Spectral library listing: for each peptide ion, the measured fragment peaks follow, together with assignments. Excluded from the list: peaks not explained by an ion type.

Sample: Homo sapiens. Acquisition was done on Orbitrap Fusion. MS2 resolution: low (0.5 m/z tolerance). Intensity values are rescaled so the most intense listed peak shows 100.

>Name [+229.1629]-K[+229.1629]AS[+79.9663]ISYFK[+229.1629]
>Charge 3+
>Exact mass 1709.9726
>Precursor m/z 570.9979
364.30=89 = b3-98(2+)
376.15=24 = y1
413.41=13 = b3(2+)
420.96=42 = b4-98(2+)
464.39=49 = b5-98(2+)
504.43=26 = b5-18(2+)
546.22=20 = b6-98(2+)
559.45=14 = a1
565.30=100 = prec-18(3+)
585.91=16 = b6-18(2+)
619.54=14 = b7-98(2+)
686.51=22 = y3
886.40=17 = y5
Match probability: 98%